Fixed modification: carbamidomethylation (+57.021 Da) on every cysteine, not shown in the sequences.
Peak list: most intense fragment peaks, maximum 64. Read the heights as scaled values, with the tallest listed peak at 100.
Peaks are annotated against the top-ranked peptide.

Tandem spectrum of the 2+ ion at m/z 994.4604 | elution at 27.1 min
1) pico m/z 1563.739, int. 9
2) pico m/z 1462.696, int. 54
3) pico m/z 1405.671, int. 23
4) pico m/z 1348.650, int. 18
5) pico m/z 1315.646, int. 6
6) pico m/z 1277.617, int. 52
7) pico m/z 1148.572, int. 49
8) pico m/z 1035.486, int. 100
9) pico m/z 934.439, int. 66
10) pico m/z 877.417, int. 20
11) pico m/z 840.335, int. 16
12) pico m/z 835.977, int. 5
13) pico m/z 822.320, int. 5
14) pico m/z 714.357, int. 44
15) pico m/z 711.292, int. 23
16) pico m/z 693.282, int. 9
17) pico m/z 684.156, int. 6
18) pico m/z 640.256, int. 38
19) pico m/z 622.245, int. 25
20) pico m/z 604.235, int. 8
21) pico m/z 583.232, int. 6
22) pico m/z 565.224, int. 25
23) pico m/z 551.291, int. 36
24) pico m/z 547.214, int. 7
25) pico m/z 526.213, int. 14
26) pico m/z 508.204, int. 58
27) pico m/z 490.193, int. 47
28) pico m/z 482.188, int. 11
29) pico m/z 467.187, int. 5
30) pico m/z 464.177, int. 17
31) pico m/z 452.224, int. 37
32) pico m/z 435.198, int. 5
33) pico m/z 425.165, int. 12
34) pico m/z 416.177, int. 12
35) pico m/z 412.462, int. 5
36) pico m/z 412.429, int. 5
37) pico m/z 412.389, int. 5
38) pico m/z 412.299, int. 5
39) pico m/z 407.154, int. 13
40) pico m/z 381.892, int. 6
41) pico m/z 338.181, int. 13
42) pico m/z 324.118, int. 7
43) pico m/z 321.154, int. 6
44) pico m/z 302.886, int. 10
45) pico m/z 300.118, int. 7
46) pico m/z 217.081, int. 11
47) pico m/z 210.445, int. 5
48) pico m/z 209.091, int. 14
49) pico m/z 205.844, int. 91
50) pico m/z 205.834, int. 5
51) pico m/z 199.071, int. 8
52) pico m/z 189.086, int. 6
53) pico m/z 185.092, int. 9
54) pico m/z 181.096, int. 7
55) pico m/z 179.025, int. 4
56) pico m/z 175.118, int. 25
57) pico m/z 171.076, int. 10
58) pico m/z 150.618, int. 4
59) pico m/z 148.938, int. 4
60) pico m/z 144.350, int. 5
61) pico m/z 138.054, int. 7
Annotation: y1+ = 175.118, y2+ = 338.181, y3+ = 452.224, y4+ = 551.291, y5+ = 714.357, y6+ = 877.417, y7+ = 934.439, y8+ = 1035.486, y9+ = 1148.572, y10+ = 1277.617, y11+ = 1348.650, y12+ = 1405.671, y13+ = 1462.696, y14+ = 1563.739, b2+ = 209.091, b3+ = 324.118, b4+ = 425.165, b5+ = 526.213, b6+ = 583.232, b7+ = 640.256, b8+ = 711.292, b9+ = 840.335, y2-NH3+ = 321.154, y3-NH3+ = 435.198, b4-H2O+ = 407.154, b5-H2O+ = 508.204, b6-H2O+ = 565.224, b7-H2O+ = 622.245, b8-H2O+ = 693.282, b9-H2O+ = 822.320, a2+ = 181.096, int DT-CO = 189.086, int DT-H2O = 199.071, int DT = 217.081
Leading candidate: (pyro)-QPDTTGGAEITGYYVNYR
ID confidence: 90%
Other contenders: none in contention
Modified residues: cyclisation to pyroglutamate on the N-terminus
Share of listed intensity explained: 73%
Bond coverage: 16 of 17
Source protein: Myomesin-1 (Myom1, Q62234)
Position in protein: 938-955
Species: Mus musculus
Neutral mass: 1986.906 Da
Residues the ladder does not order: Q1-P2

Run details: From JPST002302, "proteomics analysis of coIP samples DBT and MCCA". The sample was obtained from Mus musculus. Co-immunoprecipitation proteomics from mouse hearts to examine interaction partners of BCKDH complex component DBT and of MCCA in wild type versus mitolnc-deficient mice. Specific antibody pull-downs are compared with IgG control pull-downs, with three biological replicates per group, each analysed as several runs. Experimental condition: treatment: anti-MCCA antibody pull-down. The proteins had been digested by trypsin. The spectra come from Q Exactive, and fragmentation was by HCD.